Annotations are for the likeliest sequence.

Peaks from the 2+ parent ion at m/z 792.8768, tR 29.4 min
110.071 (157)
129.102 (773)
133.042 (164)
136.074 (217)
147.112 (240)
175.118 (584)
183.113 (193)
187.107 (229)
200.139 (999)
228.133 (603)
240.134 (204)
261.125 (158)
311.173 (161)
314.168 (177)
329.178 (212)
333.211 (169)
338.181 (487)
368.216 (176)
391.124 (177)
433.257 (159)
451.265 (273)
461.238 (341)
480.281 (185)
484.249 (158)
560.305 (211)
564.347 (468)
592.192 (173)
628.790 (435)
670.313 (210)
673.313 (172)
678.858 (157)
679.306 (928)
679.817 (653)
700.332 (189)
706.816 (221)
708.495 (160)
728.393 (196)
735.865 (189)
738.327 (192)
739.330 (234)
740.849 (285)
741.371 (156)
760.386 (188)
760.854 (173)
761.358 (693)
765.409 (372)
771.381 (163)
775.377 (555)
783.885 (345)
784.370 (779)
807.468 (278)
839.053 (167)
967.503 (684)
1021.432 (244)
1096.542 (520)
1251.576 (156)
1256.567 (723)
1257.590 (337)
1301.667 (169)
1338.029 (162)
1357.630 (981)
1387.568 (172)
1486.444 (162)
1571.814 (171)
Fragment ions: 133.042 [Imm-C(cam)]; 136.074 [Imm-Y]; 175.118 [y_1]; 200.139 [a_2]; 228.133 [b_2]; 311.173 [b_3-H2O]; 329.178 [b_3]; 338.181 [y_2]; 391.124 [internal TC[Carbamidomethyl]E]; 433.257 [y_3-H2O]; 451.265 [y_3]; 484.249 [y_7²⁺]; 564.347 [y_4]; 628.790 [y_9²⁺]; 670.313 [y_10-H2O²⁺]; 679.306 [y_10²⁺]; 735.865 [y_11²⁺]; 784.370 [prec-NH3²⁺]; 807.468 [y_6]; 967.503 [y_7]; 1096.542 [y_8]; 1256.567 [y_9]; 1357.630 [y_10]
Putative IDs: {"NLTC[Carbamidomethyl]EC[Carbamidomethyl]KDLIYR": "almost certain"}
Monoisotopic mass: 1583.7436 Da
Precursor error: -2.9 ppm
Bonds covered: 10 of 11
Precursor neutral mass: 1583.739 Da

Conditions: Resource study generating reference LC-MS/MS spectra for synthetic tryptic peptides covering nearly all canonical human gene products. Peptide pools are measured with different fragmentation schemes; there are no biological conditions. Which fragmentation method? HCD. Sample: chemically synthesised peptides.